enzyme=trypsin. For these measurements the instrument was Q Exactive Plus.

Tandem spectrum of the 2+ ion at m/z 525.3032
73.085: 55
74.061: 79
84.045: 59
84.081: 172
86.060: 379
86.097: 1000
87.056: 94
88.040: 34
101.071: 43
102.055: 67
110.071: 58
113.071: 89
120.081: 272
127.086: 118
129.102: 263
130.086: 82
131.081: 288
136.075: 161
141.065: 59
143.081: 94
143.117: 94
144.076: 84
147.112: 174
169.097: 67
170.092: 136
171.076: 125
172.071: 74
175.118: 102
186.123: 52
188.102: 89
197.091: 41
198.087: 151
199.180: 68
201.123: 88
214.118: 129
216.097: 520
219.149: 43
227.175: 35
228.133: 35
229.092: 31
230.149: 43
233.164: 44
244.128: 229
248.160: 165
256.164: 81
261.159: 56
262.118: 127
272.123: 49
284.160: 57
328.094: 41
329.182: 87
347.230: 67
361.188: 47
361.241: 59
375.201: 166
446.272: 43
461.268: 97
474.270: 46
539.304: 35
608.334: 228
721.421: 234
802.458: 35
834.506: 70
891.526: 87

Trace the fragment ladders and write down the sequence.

Precursor (2+) at m/z 525.3032: neutral mass 1048.592 Da.

y series (read from the C-terminus; start 19.018, water plus a proton):
y1 147.112: +128.094 = K
y2 248.160: +101.048 = T
y3 347.230: +99.070 = V
y4 461.268: +114.038 = N
y5 608.334: +147.066 = F
y6 721.421: +113.087 = L/I
y7 834.506: +113.085 = L/I
y8 891.526: +57.020 = G
From the last y ion up to MH+: 158.07 = T with the terminal +57.02

b ions, from the N-terminus, starting at a proton (1.007):
b2 216.097: +215.090 = a gap that fits N + T, or Q + S (order open)
b3 329.182: +113.085 = L/I

We match the spectrum to [Carbamidomethyl]-TGIIFNVTK, calculated mass 1048.592 Da. The mass differences alone cannot distinguish L from I.

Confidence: fairly high, 85%
Fragment annotation: y(1) at 147.112; y(2) at 248.160; y(3) at 347.230; y(4) at 461.268; y(5) at 608.334; y(6) at 721.421; y(7) at 834.506; y(8) at 891.526; y(8)(2+) at 446.272; b(2) at 216.097; b(3) at 329.182; y(1)-H2O at 129.102; y(1)-NH3 at 130.086; y(2)-H2O at 230.149; b(2)-H2O at 198.087; a(1) at 131.081; a(2) at 188.102; internal-NV-CO at 186.123; internal-II-CO at 199.180; internal-VT at 201.123; internal-NV at 214.118; internal-II at 227.175; internal-IF-CO at 233.164; internal-IF at 261.159; internal-FN at 262.118; internal-FNV at 361.188; internal-IFN at 375.201; internal-IFNV at 474.270; T immonium at 74.061; K-NH3 immonium at 84.081; L/I immonium at 86.097; N immonium at 87.056; F immonium at 120.081